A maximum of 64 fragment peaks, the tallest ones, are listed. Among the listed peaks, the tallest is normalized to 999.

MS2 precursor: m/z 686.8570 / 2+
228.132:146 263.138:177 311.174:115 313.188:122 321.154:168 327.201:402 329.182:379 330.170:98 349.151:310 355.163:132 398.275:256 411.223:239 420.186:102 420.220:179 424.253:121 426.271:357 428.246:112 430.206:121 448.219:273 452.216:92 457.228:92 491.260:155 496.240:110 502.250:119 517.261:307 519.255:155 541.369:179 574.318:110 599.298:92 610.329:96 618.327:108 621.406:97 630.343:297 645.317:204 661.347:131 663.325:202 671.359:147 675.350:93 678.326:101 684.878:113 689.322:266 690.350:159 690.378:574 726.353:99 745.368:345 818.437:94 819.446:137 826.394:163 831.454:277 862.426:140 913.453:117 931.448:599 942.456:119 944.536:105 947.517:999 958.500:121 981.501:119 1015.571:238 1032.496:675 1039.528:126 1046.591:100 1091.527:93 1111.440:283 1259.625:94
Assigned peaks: 228.132 (b3+), 329.182 (internal GGLT), 424.253 (b5-H2O+), 457.228 (y8-H2O++), 517.261 (y5+), 610.329 (b6-H2O+), 630.343 (y6+), 745.368 (y7+), 931.448 (y8+), 1032.496 (y9+), 1259.625 (y12+)
Interpretation: LGGLTWDLPEGSK (confident)
Molecular formula: C62H97N15O20
Calculated mass: 1371.7034 Da
Precursor error: -2.9 ppm
Backbone bonds with an ion: 7 of 12
Measured neutral mass: 1371.699 Da
Residues whose order the peaks leave open: P9-K13

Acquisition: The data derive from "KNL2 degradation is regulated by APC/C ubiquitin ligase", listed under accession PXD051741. Origin (species): Arabidopsis thaliana. Experimental condition: extract: IgG bead affinity purification, in-gel tryptic digest. Enzyme: trypsin. What were the spectra measured on? maXis.